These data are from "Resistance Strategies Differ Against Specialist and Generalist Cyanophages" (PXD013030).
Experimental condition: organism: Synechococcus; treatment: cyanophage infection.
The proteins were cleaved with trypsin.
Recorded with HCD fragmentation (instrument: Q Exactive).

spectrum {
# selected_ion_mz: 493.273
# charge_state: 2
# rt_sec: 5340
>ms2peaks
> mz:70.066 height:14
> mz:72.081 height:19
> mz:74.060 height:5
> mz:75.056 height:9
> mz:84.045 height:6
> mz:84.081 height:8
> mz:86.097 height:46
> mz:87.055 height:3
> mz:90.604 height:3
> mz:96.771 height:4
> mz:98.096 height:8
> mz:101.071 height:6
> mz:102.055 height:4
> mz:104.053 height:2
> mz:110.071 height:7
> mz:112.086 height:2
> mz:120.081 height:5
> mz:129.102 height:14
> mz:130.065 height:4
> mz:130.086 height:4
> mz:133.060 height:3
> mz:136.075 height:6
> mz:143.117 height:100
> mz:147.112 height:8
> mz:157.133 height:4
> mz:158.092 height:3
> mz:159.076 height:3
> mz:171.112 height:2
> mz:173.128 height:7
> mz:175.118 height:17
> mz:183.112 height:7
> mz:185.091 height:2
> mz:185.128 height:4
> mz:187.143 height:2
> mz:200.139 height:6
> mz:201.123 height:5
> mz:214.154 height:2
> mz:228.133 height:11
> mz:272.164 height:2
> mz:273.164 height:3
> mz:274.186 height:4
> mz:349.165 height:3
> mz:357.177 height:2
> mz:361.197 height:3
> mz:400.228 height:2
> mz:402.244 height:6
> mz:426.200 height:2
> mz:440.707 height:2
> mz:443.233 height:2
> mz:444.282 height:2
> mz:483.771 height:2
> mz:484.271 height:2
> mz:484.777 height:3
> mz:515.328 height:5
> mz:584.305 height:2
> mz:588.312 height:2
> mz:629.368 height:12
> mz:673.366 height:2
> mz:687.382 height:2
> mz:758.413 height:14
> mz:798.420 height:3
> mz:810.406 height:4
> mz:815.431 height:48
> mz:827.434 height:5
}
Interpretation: [+57.0215]-IGENIQVR
Estimated probability: 0.60
Runners-up: [+57.0215]-LGENIQVR, probability 0.30
Mass alone cannot separate the I and L versions.
Precursor neutral mass: 984.531 Da
Ions assigned, assuming the first:
175.118 → y1+
274.186 → y2+
402.244 → y3+
515.328 → y4+
629.368 → y5+
758.413 → y6+
815.431 → y7+
171.112 → b1+
228.133 → b2+
357.177 → b3+
584.305 → b5+
158.092 → y1-NH3+
143.117 → a1+
200.139 → a2+
484.271 → prec-H2O++
72.081 → imm(V)
84.045 → imm(E-H2O)
86.097 → imm(L/I)
87.055 → imm(N)
101.071 → imm(Q)
102.055 → imm(E)
112.086 → imm(R-NH3)